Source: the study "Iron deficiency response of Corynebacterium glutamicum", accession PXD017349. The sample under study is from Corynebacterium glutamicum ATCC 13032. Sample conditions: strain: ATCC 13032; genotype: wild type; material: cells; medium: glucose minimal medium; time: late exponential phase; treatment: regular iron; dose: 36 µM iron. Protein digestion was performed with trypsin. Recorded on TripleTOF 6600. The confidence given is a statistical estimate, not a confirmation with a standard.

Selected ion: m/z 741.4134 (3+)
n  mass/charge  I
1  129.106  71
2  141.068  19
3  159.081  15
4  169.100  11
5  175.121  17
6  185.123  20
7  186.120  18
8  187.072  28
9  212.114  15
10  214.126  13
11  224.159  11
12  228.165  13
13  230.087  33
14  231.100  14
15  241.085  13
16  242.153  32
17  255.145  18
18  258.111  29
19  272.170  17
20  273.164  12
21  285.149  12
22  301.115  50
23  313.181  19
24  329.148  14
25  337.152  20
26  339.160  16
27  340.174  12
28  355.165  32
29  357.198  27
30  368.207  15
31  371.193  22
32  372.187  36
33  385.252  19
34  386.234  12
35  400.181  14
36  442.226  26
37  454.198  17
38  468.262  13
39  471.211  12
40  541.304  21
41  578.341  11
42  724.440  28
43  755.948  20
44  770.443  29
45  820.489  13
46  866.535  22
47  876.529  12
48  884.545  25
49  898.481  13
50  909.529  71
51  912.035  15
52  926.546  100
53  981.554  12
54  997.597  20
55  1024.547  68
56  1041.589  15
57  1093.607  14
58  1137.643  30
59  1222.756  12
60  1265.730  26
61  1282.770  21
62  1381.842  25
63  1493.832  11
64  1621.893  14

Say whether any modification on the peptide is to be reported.
No, none.

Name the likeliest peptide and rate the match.
1) ADNVALQEVKIDGQTVRIPR (confidence 99%)

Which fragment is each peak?
y1 175.121, y2 272.170, y3 385.252, y8 926.546, y9 1041.589, y11 1282.770, y12 1381.842, y13++ 755.948, y16++ 912.035, b2 187.072, b3 301.115, b4 400.181, b5 471.211, b19++ 1024.547, y2-NH3 255.145, y6-NH3 724.440, y8-NH3 909.529, y10-NH3 1137.643, y11-NH3 1265.730, y13-NH3 1493.832, y14-NH3 1621.893, b5-NH3 454.198, a4 372.187, internal-LQ 242.153, internal-QE 258.111, internal-DNV 329.148, internal-LQE 371.193

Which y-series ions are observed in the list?
y1, y2, y3, y8, y9, y11, y12, y13 and y16.